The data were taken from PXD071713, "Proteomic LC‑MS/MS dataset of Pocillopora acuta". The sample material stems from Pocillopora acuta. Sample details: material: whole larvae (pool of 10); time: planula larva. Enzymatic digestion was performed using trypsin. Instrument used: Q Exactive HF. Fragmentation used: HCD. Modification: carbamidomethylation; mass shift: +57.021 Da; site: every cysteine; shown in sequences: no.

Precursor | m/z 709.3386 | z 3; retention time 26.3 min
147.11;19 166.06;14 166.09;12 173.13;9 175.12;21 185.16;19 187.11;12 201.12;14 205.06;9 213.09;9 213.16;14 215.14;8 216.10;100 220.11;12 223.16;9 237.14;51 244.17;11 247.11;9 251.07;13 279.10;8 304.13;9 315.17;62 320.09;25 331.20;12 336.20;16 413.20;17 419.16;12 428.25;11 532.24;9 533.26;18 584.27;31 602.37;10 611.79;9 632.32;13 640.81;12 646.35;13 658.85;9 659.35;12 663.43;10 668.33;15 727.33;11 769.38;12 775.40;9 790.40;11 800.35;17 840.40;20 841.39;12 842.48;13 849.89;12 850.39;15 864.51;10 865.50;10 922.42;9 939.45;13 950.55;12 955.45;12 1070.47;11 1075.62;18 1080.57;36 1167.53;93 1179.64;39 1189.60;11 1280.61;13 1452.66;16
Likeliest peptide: TNVIVM(ox)GDLPDDAHVSDSPK (prob. 0.99)
Molecular formula: C89H144N24O34S
Precursor mass error: -2.7 ppm
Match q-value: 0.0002
Marked peaks:
| m/z | ion |
|---|---|
| 147.11 | y1 |
| 244.17 | y2 |
| 331.20 | y3 |
| 533.26 | y5 |
| 632.32 | y6 |
| 769.38 | y7 |
| 955.45 | y9 |
| 1070.47 | y10 |
| 1167.53 | y11 |
| 584.27 | y11^2 |
| 1280.61 | y12 |
| 640.81 | y12^2 |
| 1452.66 | y14 |
| 800.35 | y15^2 |
| 849.89 | y16^2 |
| 216.10 | b2 |
| 315.17 | b3 |
| 428.25 | b4 |
| 185.16 | int(VI-CO) |
| 187.11 | int(VS) |
| 205.06 | int(M(ox)G) |
| 213.09 | int(PD) |
| 213.16 | int(VI) |
| 237.14 | int(HV) |
| 304.13 | int(VM(ox)G) |
| 320.09 | int(M(ox)GD) |
| 419.16 | int(VM(ox)GD) |
| 850.39 | y16^2 M+1 |